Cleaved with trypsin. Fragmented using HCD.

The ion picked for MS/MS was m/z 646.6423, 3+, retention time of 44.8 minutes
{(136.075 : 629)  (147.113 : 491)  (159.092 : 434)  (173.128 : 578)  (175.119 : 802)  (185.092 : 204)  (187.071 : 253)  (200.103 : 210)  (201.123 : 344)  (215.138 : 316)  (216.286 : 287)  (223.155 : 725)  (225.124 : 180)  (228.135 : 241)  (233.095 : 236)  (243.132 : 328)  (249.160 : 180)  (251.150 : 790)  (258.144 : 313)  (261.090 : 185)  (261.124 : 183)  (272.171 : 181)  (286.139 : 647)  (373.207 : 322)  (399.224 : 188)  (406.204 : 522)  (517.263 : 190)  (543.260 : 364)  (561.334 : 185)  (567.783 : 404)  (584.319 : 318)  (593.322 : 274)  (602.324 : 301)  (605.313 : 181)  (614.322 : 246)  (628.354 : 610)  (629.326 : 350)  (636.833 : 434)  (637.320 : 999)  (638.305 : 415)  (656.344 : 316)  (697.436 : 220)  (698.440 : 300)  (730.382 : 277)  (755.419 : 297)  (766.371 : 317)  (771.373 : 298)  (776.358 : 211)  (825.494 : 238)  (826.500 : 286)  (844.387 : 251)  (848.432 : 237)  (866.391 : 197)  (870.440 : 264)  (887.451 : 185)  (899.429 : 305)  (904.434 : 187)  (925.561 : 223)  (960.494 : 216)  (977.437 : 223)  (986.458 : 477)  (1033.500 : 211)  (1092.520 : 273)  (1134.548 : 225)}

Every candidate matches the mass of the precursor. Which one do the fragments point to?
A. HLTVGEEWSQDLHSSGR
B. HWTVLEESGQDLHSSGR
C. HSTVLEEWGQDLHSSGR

HLTVGEEWSQDLHSSGR (A). Count the b and y ions that match: 11 for A, 6 for B and 6 for C.

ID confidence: high, 99%
Ion assignments:
  175.119 y1 +R
  406.204 y4 +SSG
  543.260 y5 +H
  656.344 y6 +L
  771.373 y7 +D
  899.429 y8 +Q
  986.458 y9 +S
  844.387 y15(2+)
  251.150 b2 +HL
  637.320 b6
  766.371 b7 +E
  223.155 a2
  258.144 TVG internal
  286.139 VGE internal
  159.092 Imm-W